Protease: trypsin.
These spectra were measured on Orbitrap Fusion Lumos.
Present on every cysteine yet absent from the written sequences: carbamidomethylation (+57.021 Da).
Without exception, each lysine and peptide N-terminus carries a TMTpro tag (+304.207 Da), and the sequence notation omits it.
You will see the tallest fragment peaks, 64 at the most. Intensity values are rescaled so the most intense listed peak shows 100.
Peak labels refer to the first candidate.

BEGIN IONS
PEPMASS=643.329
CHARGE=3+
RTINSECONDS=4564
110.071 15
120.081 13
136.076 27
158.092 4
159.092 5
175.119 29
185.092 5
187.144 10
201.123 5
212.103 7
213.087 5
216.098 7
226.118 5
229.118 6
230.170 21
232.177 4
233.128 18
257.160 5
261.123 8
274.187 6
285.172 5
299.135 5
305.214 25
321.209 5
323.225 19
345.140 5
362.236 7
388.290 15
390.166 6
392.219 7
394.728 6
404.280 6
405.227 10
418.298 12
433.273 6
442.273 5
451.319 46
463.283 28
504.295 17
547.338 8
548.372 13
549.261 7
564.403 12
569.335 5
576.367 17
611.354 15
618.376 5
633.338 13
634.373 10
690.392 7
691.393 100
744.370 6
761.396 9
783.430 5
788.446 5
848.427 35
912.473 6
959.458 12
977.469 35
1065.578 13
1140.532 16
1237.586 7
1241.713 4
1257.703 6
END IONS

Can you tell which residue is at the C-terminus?
It is arginine (R).

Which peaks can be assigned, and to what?
ion	m/z
y1+ +R	175.119
y2+ +V	274.187
y3+ +M	405.227
y4+ +V	504.295
y5+ +E	633.338
y6+ +Q	761.396
y7+ +S	848.427
y8+ +E	977.469
y9+ +Y	1140.532
y10+ +P	1237.586
b1+ +G	362.236
b2+ +T	463.283
b3+ +L	576.367
b4+ +D	691.393
b5+ +P	788.446
y1-NH3+	158.092
y2-NH3+	257.160
y6-NH3+	744.370
y8-H2O+	959.458
a3+	548.372
int(DP-CO)	185.092
int(LD-CO)	201.123
int(DP)	213.087
int(SQ)	216.098
int(LD)	229.118
int(PY-CO)	233.128
int(PY)	261.123
int(ESQ)	345.140
int(PYE)	390.166
Y immonium	136.076
tag ion	305.214

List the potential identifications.
* GTLDPYESQEVMVR (confidence 99%)

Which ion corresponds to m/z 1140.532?
The ion y9+ gives the peak at m/z 1140.532; it corresponds to the last 9 residues (YESQEVMVR), charge 1+.

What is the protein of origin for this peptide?
Platelet-activating factor acetylhydrolase 2, cytoplasmic (Pafah2, Q8VDG7), residues 336 to 349.

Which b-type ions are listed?
b1, b2, b3, b4 and b5.

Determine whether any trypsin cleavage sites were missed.
The peptide contains none.